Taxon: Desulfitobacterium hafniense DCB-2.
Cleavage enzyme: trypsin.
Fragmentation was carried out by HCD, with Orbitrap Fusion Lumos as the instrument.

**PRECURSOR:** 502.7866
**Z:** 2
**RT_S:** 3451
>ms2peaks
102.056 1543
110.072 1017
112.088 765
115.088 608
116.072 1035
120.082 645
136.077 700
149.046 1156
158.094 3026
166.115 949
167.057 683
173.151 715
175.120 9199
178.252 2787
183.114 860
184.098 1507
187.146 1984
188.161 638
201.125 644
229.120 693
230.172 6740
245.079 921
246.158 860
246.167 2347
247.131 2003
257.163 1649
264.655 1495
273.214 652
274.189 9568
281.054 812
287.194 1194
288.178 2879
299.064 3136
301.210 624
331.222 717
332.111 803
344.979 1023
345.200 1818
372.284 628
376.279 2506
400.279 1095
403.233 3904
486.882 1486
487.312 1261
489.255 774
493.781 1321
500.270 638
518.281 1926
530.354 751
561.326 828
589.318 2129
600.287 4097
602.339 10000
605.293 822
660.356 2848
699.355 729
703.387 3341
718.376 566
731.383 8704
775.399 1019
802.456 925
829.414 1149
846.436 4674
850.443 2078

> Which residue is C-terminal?
It is arginine (R).

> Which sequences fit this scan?
(+229.16)-GLSDQ(+0.98)VR - 99%

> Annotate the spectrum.
* 602.34 = b4
* 274.19 = y2
* 175.12 = y1
* 731.38 = b5
* 230.17 = intact tag
* 403.23 = y3
* 703.39 = a5
* 158.09 = y1-NH3
* 257.16 = y2-NH3
* 493.78 = precursor-H2O++
* 487.31 = b3
* 287.19 = b1
* 400.28 = b2
* 245.08 = int. DQ(+0.98)
* 183.11 = int. LS-H2O
* 605.29 = y5
* 332.11 = int. SDQ(+0.98)
* 112.09 = Imm-R-NH3
* 229.12 = int. Q(+0.98)V
* 201.13 = int. LS
* 372.28 = a2
* 718.38 = y6

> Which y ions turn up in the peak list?
y1, y2, y3, y5 and y6.

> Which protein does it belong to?
4Fe-4S ferredoxin iron-sulfur binding domain protein (Dhaf_1983, B8FRA8), residues 123 to 129.

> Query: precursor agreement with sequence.
The error is +8.5 ppm, given a calculated m/z of 502.7823.

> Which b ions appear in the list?
b1, b2, b3, b4 and b5.